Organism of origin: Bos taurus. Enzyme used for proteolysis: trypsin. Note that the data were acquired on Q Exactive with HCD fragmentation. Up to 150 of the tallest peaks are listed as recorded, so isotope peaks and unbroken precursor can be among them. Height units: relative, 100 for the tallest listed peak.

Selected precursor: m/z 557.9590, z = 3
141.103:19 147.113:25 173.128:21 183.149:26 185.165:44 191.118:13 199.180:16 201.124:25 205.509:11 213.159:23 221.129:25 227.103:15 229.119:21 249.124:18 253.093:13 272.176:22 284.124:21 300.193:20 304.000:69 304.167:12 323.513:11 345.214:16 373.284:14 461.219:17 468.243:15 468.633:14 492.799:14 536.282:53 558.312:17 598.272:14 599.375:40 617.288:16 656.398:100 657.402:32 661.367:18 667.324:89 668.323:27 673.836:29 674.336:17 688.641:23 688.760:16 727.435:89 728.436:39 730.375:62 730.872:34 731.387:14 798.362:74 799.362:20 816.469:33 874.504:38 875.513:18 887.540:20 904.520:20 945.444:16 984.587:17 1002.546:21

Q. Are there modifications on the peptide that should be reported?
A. Nope.

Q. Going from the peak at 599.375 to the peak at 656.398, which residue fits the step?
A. With a residue mass of 57.021, glycine (G) matches the gap of 57.023.

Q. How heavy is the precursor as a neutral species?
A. That works out to 1670.855 Da: (m/z − 1.00728) × 3.

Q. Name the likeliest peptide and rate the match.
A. AVHDLMMFAGPEILK
Confidence: very strong

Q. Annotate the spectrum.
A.
| m/z | ion |
|---|---|
| 656.398 | y6 |
| 727.435 | y7 |
| 667.324 | b6 |
| 798.362 | b7 |
| 536.282 | b5 |
| 599.375 | y5 |
| 728.436 | y7 13C |
| 874.504 | y8 |
| 657.402 | y6 13C |
| 673.836 | y12-18^2 |
| 668.323 | b6 13C |
| 201.124 | int DL-28 |
| 147.113 | y1 |
| 284.124 | int GPE |
| 229.119 | int DL |
| 799.362 | b7 13C |
| 300.193 | y5^2 |
| 875.513 | y8 13C |
| 674.336 | y12-18^2 13C |
| 945.444 | b8 |
| 227.103 | int PE |
| 373.284 | y3 |
| 253.093 | int HD |

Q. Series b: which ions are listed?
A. b5, b6, b7 and b8.

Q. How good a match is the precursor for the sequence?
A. The theoretical value, m/z 557.9581, yields a relative error of +1.6 ppm.

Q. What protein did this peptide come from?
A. Multidrug resistance-associated protein 1 (ABCC1, Q8HXQ5), residues 333 to 347.